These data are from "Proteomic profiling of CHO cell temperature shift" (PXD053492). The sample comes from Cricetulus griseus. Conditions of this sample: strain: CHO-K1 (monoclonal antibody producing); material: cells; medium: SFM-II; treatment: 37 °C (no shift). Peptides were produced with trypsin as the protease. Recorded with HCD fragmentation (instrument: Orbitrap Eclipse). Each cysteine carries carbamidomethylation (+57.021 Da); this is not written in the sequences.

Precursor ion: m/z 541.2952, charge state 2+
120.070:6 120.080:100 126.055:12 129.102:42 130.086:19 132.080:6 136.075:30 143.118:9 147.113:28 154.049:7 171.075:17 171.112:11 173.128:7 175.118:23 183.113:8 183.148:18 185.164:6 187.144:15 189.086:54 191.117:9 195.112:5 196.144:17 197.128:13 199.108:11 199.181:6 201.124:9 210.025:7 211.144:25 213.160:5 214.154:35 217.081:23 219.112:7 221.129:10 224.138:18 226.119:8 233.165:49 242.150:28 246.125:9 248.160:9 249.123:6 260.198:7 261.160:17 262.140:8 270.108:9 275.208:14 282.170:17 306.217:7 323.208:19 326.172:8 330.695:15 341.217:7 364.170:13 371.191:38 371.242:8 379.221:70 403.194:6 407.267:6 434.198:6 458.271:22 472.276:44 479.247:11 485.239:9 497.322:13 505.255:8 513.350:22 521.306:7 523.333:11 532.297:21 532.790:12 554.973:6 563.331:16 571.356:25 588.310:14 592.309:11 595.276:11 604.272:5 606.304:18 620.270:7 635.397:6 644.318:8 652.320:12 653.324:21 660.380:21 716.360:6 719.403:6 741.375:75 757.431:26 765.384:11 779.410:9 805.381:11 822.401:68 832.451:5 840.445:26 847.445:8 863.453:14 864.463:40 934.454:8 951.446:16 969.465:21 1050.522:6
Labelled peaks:
  129.102 y1-H2O
  130.086 y1-NH3
  147.113 y1
  214.154 a2
  224.138 b2-H2O
  242.150 b2
  262.140 y2
  270.108 internal-PGD
  323.208 b3-H2O
  326.172 internal-DPL
  341.217 b3
  371.191 y7^2+
  472.276 y4
  532.297 parent-H2O^2+
  532.790 parent-NH3^2+
  592.309 b6-H2O
  595.276 internal-PGDPLD
  644.318 y6
  741.375 y7
  840.445 y8
Peptide call: QIVPGDPLDK
Confidence: confident, 99%
Other contenders: n/a
Intensity explained: 27% | Cleavages seen: 6 of 9 | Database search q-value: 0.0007 | Species: Cricetulus griseus | Neutral mass: 1080.576 Da | Specificity: one end was not made by the enzyme | Order not shown by the fragments: Q1-I2, G5-D6, P7-L8